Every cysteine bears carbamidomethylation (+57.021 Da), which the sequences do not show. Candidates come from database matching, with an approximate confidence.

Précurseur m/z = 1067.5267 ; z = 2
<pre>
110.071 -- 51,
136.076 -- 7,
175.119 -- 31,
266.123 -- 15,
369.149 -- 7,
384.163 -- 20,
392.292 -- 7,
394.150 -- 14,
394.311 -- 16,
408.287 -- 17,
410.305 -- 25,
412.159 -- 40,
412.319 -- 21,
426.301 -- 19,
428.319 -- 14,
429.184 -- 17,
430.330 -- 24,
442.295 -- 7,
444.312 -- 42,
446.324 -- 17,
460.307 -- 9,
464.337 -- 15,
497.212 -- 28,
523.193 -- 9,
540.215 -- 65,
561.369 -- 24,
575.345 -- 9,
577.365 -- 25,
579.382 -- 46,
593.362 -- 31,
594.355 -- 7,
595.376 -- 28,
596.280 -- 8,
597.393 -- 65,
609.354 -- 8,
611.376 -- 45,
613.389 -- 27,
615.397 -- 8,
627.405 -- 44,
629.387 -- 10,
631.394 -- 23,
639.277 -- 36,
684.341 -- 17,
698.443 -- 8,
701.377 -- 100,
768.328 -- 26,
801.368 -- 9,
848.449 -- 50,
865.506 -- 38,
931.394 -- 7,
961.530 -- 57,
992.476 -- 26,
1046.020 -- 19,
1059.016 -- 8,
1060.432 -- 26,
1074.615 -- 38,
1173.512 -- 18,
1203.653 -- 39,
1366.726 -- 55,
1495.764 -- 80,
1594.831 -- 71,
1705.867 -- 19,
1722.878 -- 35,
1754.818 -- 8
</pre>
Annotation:
* 110.071 = immonium H
* 136.076 = immonium Y
* 175.119 = y1
* 266.123 = int. HQ
* 384.163 = a4
* 394.150 = b4-H2O
* 412.159 = b4
* 523.193 = b5-NH3
* 540.215 = b5
* 639.277 = b6
* 701.377 = y6
* 768.328 = b7
* 848.449 = y7
* 931.394 = b8
* 961.530 = y8
* 1059.016 = precursor-NH3^2
* 1060.432 = b9
* 1074.615 = y9
* 1173.512 = b10
* 1203.653 = y10
* 1366.726 = y11
* 1495.764 = y12
* 1594.831 = y13
* 1705.867 = y14-NH3
* 1722.878 = y14
Proposed peptides:
1. (carb)-GSSHQVEYEILFPGCVLR (0.99)
PTMs: carbamylation on the N-terminus
Error: +3.5 ppm
Residues whose order the peaks leave open: G1-H4, P13-L17

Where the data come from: Organism: Homo sapiens. Sample details: material: liver tissue; method: LC-MS/MS, Q Exactive HF. Proteolysis: trypsin. Which fragmentation method? HCD.